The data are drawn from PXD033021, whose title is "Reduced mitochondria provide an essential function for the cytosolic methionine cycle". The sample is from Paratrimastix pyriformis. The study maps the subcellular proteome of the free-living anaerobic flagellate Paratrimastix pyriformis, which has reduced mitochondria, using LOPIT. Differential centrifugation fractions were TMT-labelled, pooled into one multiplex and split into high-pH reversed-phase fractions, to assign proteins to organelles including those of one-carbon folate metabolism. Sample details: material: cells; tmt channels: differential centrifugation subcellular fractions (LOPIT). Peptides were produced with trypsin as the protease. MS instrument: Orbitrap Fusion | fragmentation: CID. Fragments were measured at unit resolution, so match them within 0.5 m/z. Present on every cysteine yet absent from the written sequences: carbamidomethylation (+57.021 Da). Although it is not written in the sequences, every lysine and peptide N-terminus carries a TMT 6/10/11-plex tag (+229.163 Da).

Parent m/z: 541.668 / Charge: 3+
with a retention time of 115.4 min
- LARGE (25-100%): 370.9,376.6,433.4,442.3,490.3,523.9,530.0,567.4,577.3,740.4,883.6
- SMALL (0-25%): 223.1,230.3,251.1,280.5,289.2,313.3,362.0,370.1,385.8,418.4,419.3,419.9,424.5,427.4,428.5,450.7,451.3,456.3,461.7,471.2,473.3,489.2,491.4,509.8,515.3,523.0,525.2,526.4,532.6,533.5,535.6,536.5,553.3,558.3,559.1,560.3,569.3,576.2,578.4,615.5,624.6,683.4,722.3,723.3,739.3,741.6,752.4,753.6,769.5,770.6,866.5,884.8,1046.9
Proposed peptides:
#1 LIINSLYSNK - very high, 99%
Modifications: only the fixed ones; Bond coverage: 8 of 9; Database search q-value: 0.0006
Peaks accounted for: 490.3 y2 +NK, 577.3 y3 +S, 289.2 y3²⁺, 740.4 y4 +Y, 370.9 y4²⁺, 427.4 y5²⁺ +L, 456.3 b2 +LI, 569.3 b3 +I, 683.4 b4 +N, 770.6 b5 +S, 385.8 b5²⁺, 883.6 b6 +L, 442.3 b6²⁺, 523.9 b7²⁺ +Y, 567.4 b8²⁺ +S, 624.6 b9²⁺ +N, 473.3 y2-NH3, 560.3 y3-NH3, 722.3 y4-H2O, 723.3 y4-NH3, 418.4 y5-H2O²⁺, 752.4 b5-H2O, 433.4 b6-H2O²⁺, 558.3 b8-H2O²⁺, 615.5 b9-H2O²⁺, 535.6 p-H2O³⁺, 491.4 y2 isotope, 578.4 y3 isotope, 753.6 b5-H2O isotope, 884.8 b6 isotope